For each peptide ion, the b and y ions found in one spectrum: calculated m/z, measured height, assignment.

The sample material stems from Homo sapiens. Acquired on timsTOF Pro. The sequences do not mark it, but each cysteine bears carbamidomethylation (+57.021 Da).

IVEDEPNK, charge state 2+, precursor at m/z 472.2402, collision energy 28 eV
213.160(382) "b2"
261.156(338) "y2"
358.208(1000) "y3"
487.251(342) "y4"
602.278(760) "y5"
683.325(351) "b6"
731.321(747) "y6"
830.389(578) "y7"

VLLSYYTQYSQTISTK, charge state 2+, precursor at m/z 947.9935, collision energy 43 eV
764.415(667) "y7"
927.478(867) "y8"
1055.537(827) "y9"
1156.584(120) "y10"
1319.648(1000) "y11"
1569.743(320) "y13"

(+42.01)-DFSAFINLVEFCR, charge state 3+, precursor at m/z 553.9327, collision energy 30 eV
306.134(557) "y4++"
469.232(701) "y7++"
482.218(485) "y3"
525.774(1000) "y8++"
611.261(275) "y4"
837.378(317) "b7"
950.462(719) "b8"
1049.530(473) "b9"
1050.540(545) "y8"

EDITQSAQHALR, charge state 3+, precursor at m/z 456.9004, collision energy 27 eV
245.077(354) "b2"
288.203(641) "y2"
359.240(588) "y3"
391.717(555) "y7++"
455.746(670) "y8++"
459.209(694) "b4"
496.299(990) "y4"
506.270(646) "y9++"
587.267(254) "b5"
624.358(1000) "y5"
695.395(387) "y6"
782.427(292) "y7"
910.485(282) "y8"
1011.533(220) "y9"

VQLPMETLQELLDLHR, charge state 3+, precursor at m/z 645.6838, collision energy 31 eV
540.289(457) "y4"
569.312(1000) "b5"
619.349(739) "y10++"
653.373(543) "y5"
683.870(370) "y11++"
749.390(659) "y12++"
766.457(812) "y6"
797.917(841) "y13++"
854.459(935) "y14++"
895.500(406) "y7"
1023.558(457) "y8"
1136.642(602) "y9"
1169.587(377) "b10"
1237.690(210) "y10"